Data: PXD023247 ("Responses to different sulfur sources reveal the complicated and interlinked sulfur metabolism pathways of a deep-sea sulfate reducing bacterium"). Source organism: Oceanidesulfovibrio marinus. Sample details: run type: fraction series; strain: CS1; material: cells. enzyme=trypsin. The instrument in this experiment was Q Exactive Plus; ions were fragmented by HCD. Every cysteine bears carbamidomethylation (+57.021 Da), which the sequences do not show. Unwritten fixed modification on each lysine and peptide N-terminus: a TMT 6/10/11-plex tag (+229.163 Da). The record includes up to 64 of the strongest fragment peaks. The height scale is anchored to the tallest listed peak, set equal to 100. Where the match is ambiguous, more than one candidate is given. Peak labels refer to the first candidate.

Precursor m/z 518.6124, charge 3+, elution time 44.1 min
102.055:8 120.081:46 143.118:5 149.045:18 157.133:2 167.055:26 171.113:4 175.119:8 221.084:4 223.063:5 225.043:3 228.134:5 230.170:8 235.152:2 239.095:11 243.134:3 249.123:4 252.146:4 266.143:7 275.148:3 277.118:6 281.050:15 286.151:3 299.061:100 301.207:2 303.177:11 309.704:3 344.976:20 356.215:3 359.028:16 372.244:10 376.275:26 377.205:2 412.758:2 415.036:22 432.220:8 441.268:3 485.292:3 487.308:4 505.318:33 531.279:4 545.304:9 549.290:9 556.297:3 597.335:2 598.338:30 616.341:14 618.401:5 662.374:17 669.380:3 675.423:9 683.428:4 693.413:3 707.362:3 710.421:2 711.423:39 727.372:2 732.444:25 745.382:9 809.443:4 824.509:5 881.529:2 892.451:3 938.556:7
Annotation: 175.119 y1 | 303.177 y2 | 432.220 y3 | 545.304 y4 | 616.341 y5 | 745.382 y6 | 892.451 y7 | 377.205 b1 | 549.290 b3 | 662.374 b4 | 809.443 b5 | 286.151 y2-17 | 727.372 y6-18 | 485.292 b3-64 | 531.279 b3-18 | 102.055 immonium E | 120.081 immonium F | 230.170 whole tag
Candidate: M(ox)ATLFEALEQR
P(correct): 99%
Calculated monoisotopic mass: 1552.8122 Da | Share of listed intensity explained: 25% | Bonds covered: 9 of 10 | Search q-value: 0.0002
Probable second peptide in the scan: AAPELLGGLEK/3 at m/z 519.32, with 372.244 b2 | 376.275 y1 | 505.318 y2 | 598.338 b4 | 618.401 y3 | 675.423 y4 | 711.423 b5 | 732.444 y5 | 824.509 b6 | 881.529 b7 | 938.556 b8